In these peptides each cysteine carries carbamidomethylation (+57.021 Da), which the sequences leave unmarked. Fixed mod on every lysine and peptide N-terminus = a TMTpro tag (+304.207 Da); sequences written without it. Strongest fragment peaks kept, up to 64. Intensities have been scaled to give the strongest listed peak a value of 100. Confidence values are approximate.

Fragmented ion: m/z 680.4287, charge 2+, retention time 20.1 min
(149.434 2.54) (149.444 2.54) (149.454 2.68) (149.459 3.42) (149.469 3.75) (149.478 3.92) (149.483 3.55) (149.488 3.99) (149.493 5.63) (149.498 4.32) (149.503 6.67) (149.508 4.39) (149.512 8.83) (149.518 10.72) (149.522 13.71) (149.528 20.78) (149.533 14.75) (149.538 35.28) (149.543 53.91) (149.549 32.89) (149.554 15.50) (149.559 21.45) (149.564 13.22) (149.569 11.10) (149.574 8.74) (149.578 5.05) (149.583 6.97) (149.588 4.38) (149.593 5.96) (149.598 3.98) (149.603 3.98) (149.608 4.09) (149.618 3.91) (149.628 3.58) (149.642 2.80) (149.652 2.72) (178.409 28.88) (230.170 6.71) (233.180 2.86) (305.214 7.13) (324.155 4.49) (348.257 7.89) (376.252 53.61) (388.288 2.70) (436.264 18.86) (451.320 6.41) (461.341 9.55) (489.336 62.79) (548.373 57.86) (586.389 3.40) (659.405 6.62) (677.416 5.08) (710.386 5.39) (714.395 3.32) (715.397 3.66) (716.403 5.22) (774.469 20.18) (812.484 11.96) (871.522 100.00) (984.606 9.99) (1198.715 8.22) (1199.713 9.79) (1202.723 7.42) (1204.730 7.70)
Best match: ALPPEPK, probability 0.99
Modified residues: only the fixed ones
Theoretical neutral mass: 1358.8419 Da
Share of listed intensity explained: 46%
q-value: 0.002
Species: Homo sapiens
Cleavage: one end was not made by the enzyme
Fragment ions:
305.214	cleaved tag
324.155	int(PPE)
348.257	a1
376.252	b1
436.264	y5^2
451.320	y1
461.341	a2
489.336	b2
548.373	y2
586.389	b3
659.405	y3-18
677.416	y3
774.469	y4
812.484	b5
871.522	y5
984.606	y6

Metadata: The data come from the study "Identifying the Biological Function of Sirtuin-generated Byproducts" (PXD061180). Organism: Homo sapiens. The peptides result from digestion with trypsin. MS2 spectra: HCD, acquired on Orbitrap Fusion Lumos.